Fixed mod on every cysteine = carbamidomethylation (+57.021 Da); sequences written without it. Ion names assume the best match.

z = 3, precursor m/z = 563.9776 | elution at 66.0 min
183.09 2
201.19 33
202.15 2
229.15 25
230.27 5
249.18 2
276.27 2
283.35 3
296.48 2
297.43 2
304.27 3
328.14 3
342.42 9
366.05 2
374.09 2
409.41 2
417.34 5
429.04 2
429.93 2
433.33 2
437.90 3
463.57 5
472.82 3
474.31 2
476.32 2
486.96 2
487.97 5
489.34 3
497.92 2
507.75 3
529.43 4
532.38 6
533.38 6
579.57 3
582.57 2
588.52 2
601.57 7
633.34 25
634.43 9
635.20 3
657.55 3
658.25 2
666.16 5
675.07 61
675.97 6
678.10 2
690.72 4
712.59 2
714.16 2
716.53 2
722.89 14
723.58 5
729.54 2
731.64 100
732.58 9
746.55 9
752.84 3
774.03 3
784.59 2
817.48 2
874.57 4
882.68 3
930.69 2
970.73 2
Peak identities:
304.27: y2
417.34: y3
532.38: y4
633.34: y5
746.55: y6
874.57: y7
437.90: y7++
601.57: y10++
675.07: y11++
731.64: y12++
229.15: b2
342.42: b3
489.34: b4
472.82: b8++
529.43: b9++
201.19: a2
722.89: y12-NH3++ or y12-H2O++
634.43: y5 M+1
Assignment: DLLFKAQQLTDLER - 0.99
Mods: none; Calculated mass: 1688.9097 Da; Precursor error: +0.7 ppm; Share of listed intensity explained: 71%; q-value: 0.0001; Protein match: Leucine zipper protein 2 (LUZP2, A0A8D0WZU1); Observed mass: 1688.911 Da

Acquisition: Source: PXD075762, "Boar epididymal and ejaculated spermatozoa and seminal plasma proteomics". The origin of the sample is Sus scrofa domesticus. SDS protein extraction, SDS-PAGE (4-20%) cut into 20 bands, in-gel digestion, C18 zip-tip cleanup; nanoLC (PepMap C18 50 cm, 90 min gradient) on LTQ Orbitrap Velos, positive DDA top-20 CID. Sample details: strain: Pietrain; material: epididymal spermatozoa; health: mature fertile; fraction: gel band 14; extract: SDS extraction, SDS-PAGE in-gel tryptic digest. The peptides result from digestion with trypsin. Peptides were fragmented with CID and the spectra were recorded on LTQ Orbitrap Velos. MS2 resolution: low (0.5 m/z tolerance).